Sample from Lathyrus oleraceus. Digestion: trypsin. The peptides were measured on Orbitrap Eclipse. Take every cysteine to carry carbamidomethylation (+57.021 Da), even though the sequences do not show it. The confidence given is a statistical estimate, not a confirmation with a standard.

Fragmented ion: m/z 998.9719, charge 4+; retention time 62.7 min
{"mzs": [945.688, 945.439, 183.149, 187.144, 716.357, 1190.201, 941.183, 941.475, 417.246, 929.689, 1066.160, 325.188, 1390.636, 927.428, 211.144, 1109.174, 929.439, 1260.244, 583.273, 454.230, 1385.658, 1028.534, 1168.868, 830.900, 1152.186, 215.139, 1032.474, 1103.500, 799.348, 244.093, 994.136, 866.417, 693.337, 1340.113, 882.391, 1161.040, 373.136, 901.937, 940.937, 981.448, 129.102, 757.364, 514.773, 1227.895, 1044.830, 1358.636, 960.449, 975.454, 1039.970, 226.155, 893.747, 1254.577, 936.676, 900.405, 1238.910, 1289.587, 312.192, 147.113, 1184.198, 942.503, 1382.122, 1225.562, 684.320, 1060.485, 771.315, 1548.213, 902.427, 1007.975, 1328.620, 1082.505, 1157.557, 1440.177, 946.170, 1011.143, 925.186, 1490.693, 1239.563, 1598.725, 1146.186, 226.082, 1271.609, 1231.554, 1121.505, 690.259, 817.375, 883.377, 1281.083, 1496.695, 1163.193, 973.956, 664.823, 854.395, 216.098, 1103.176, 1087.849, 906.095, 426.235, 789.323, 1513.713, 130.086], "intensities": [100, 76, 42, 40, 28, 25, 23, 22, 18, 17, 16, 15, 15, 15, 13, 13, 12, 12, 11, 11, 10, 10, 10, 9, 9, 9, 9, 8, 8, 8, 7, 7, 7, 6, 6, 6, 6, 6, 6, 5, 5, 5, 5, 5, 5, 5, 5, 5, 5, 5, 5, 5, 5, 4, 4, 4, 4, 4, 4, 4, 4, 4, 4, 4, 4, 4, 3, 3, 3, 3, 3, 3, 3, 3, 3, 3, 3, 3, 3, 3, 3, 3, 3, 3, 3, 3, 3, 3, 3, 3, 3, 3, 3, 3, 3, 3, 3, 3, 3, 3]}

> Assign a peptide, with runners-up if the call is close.
1. TLPINEETDTVTTQENKEM[Oxidation]AAFQGGNESPKPSDGNVK 99%

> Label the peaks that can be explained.
147.113  y1
417.246  y4
716.357  y7
1028.534  y10
514.773  y10^2
1271.609  y12
1328.620  y13
664.823  y13^2
1385.658  y14
693.337  y14^2
1513.713  y15
757.364  y15^2
830.900  y16^2
866.417  y17^2
901.937  y18^2
975.454  y19^2
1039.970  y20^2
1161.040  y22^2
1225.562  y23^2
817.375  y23^3
1289.587  y24^2
1340.113  y25^2
893.747  y25^3
1390.636  y26^2
927.428  y26^3
1440.177  y27^2
960.449  y27^3
1490.693  y28^2
994.136  y28^3
1548.213  y29^2
1032.474  y29^3
1598.725  y30^2
1066.160  y30^3
1109.174  y31^3
1152.186  y32^3
1190.201  y33^3
1227.895  y34^3
1260.244  y35^3
945.439  y35^4
215.139  b2
312.192  b3
129.102  y1-H2O
130.086  y1-NH3
1254.577  y12-NH3
684.320  y14-H2O^2
1496.695  y15-NH3
1007.975  y20-CH4SO^2
1281.083  y24-NH3^2
1358.636  y26-CH4SO^2
1382.122  y26-NH3^2
1231.554  b22-H2O^2
187.144  a2
183.149  int(LP-CO)
211.144  int(LP)
216.098  int(NE-CO)
226.082  int(NE-H2O)
226.155  int(PK)
244.093  int(NE)
325.188  int(PIN)
373.136  int(NEE)
454.230  int(PINE)
583.273  int(PINEE)
945.688  y35^4 13C